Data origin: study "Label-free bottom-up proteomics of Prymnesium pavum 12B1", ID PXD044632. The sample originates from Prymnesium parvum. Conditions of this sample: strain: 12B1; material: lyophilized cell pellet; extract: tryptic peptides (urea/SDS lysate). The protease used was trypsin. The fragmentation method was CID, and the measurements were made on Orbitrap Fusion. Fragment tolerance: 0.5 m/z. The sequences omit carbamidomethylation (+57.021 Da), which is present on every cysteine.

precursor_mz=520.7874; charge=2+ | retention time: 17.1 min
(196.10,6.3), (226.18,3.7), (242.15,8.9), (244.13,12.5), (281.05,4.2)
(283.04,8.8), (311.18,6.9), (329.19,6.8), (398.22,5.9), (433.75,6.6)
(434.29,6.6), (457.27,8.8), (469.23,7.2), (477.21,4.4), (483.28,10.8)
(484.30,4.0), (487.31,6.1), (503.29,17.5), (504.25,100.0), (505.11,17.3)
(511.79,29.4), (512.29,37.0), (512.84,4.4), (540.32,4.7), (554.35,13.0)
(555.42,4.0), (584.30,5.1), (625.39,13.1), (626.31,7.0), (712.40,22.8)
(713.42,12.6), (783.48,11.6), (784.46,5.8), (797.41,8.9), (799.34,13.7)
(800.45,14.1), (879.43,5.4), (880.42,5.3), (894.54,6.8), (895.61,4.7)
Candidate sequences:
1. [Formyl]-KTASAAPAAPK - 0.75
2. K[Formyl]TASAAPAAPK - 0.05
3. KT[Formyl]ASAAPAAPK - 0.05
Protein: Uncharacterized protein (AB1Y20_013992, A0AB34IHB8); Protein positions: 41-51; Neutral mass: 1039.560 Da
Peaks accounted for (top candidate): 512.29 -> p-H2O++ | 712.40 -> y8+ | 625.39 -> y7+ | 554.35 -> y6+ | 713.42 -> y8+ 13C | 244.13 -> y2+ | 783.48 -> y9+ | 483.28 -> y5+ | 797.41 -> b9+ | 242.15 -> y5++ | 469.23 -> b5-H2O+ | 626.31 -> y7+ 13C | 311.18 -> b3-H2O+ | 894.54 -> b10+ | 329.19 -> b3+ | 433.75 -> y10-H2O++ | 487.31 -> b5+ | 398.22 -> b4-H2O+ | 784.46 -> y9+ 13C | 540.32 -> b6-H2O+ | 895.61 -> b10+ 13C | 484.30 -> y5+ 13C | 555.42 -> y6+ 13C | 226.18 -> y2-H2O+